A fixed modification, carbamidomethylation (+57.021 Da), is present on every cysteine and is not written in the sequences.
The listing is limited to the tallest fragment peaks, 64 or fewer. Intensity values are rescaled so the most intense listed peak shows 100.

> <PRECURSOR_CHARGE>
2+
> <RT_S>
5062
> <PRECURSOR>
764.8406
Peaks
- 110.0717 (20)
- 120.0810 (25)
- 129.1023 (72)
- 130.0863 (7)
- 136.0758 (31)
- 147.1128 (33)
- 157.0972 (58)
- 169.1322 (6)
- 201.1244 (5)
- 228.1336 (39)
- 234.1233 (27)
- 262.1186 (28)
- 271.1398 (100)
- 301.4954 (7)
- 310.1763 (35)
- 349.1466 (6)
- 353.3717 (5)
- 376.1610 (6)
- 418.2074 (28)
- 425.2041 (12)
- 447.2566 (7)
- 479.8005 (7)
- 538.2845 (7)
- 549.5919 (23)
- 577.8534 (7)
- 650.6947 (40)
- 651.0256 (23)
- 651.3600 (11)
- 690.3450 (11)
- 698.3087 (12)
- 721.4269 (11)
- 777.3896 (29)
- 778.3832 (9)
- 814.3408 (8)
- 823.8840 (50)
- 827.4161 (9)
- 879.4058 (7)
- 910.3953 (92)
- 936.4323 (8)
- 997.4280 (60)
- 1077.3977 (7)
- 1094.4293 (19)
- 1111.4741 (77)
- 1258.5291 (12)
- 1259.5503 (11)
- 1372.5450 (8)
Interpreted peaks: 271.1398 is b2, 910.3953 is y7, 1111.4741 is y9, 129.1023 is a1, 997.4280 is y8, 157.0972 is b1, 310.1763 is y2, 147.1128 is y1, 136.0758 is immonium Y, 418.2074 is b3, 262.1186 is int NF, 234.1233 is int NF-CO, 120.0810 is immonium F, 425.2041 is y3, 1258.5291 is y10, 814.3408 is b7-NH3, 130.0863 is y1-NH3, 538.2845 is y4, 376.1610 is int NFN
Putative peptide: [Carbamyl]-LNFNSPDCLDYK 0.99
Monoisotopic mass: 1527.6664 Da | Precursor error: +0.2 ppm | Share of listed intensity explained: 64% | Backbone bonds with an ion: 9 of 11 | Source protein: Homeobox protein OTX1 (OTX1, P32242) | Residues: 333-344 | Taxon: Homo sapiens | Residues the ladder does not order: P6-C8

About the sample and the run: The origin of the sample is Homo sapiens. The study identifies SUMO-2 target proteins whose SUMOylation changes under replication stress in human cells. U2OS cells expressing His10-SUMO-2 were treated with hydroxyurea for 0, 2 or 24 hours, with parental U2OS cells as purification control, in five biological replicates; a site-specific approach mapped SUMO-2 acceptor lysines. Sample conditions: strain: U2OS; extract: His10-SUMO-2 conjugate purification (denaturing). Digestion protease: trypsin. Method used for fragmentation: HCD.